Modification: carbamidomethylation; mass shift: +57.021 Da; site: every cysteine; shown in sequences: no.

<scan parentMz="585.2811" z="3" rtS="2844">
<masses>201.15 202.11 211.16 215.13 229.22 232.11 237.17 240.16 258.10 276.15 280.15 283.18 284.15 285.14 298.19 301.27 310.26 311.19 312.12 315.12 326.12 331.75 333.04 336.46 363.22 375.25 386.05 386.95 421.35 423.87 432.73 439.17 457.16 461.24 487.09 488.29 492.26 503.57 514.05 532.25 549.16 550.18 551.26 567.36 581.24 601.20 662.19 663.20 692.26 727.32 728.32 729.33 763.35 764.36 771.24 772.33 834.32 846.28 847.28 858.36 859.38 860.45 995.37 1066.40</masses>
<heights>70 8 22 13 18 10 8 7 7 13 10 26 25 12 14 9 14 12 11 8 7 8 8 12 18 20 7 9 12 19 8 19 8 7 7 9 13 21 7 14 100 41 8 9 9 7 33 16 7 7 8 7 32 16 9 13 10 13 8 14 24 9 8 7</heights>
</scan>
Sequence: DIPVTYACATLGEMGR, probability 99%
Modified residues: only the fixed ones; Precursor mass error: +2.3 ppm; Share of listed intensity explained: 47%; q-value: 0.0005; Observed mass: 1752.821 Da; Order taken from the database: D1-I2, V4-C8, G15-R16
Interpreted peaks: 201.15 is a2 | 211.16 is b2-H2O | 215.13 is y2-NH3 | 229.22 is b2 | 232.11 is y2 | 298.19 is a3 | 326.12 is b3 | 331.75 is y6^2 | 363.22 is y3 | 492.26 is y4 | 532.25 is y5-NH3 | 549.16 is y5 | 550.18 is y5 iso1 | 662.19 is y6 | 663.20 is y6 iso1 | 763.35 is y7 | 764.36 is y7 iso1 | 834.32 is y8

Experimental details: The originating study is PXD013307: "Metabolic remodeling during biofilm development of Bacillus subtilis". Organism(s): Bacillus subtilis subsp. subtilis NCIB 3610 = ATCC 6051 = DSM 10. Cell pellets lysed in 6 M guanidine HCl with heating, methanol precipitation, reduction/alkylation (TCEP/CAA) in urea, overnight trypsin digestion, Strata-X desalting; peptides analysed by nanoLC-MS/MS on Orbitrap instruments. The sample: strain: NCIB 3610; material: pellicle biofilm cells; time: 28 h. Peptides were generated by digestion with trypsin. Fragmentation was done with HCD. Fragments were measured at unit resolution, so match them within 0.5 m/z.